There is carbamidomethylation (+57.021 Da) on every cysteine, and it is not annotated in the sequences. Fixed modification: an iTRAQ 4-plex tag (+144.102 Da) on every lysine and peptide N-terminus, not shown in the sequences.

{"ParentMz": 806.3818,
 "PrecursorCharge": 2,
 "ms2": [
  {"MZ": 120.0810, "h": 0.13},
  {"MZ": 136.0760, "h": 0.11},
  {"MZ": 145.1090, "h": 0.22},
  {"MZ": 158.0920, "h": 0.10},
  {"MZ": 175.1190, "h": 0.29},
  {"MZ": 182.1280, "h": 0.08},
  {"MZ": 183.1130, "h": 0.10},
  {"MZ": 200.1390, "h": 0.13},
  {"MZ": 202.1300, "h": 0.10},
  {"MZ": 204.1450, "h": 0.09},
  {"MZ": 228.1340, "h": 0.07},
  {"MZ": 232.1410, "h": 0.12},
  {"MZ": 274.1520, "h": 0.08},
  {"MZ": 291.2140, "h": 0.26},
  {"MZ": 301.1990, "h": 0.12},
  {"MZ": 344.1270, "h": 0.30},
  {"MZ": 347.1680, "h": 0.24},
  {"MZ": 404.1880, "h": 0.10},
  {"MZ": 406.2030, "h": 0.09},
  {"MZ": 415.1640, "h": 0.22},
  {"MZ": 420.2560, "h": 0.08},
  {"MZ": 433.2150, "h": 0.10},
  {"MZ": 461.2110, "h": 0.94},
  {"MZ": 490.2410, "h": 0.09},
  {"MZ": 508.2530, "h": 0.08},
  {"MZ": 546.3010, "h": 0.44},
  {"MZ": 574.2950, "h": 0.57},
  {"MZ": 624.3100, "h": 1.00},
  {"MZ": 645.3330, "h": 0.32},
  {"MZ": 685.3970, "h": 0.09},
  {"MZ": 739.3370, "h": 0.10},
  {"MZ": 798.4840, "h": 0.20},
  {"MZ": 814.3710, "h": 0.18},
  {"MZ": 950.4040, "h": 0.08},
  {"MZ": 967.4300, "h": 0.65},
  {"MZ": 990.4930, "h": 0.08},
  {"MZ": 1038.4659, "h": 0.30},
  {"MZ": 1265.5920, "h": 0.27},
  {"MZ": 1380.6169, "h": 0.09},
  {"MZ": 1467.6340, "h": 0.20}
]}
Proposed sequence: SDGGLAPMDAFSGSR (confidence 0.99)
Modifications: only the fixed ones; Monoisotopic mass: 1610.7481 Da; Mass error: +0.6 ppm; Bonds covered: 10 of 14; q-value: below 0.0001; Residues whose order the peaks leave open: P7-M8, A10-F11, S12-S14
Peak labels: {"120.0810": "imm. F", "145.1090": "cleaved tag", "158.0920": "y1-NH3+", "175.1190": "y1+", "204.1450": "a1+", "228.1340": "int GGL", "232.1410": "b1+", "344.1270": "int PMD", "347.1680": "b2+", "404.1880": "b3+", "406.2030": "y4+", "415.1640": "int APMD", "433.2150": "a4+", "461.2110": "b4+", "546.3010": "a5+", "574.2950": "b5+", "624.3100": "y6+", "645.3330": "b6+", "739.3370": "y7+", "950.4040": "y9-NH3+", "967.4300": "y9+", "1038.4659": "y10+", "1265.5920": "y13+", "1380.6169": "y14+"}

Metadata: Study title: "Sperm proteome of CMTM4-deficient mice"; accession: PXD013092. Sample origin: Mus musculus. Sample conditions: material: sperm; itraq mix: Cmtm4 knockout and wild type. The digesting enzyme was trypsin. Mass spectrometer used: Q Exactive.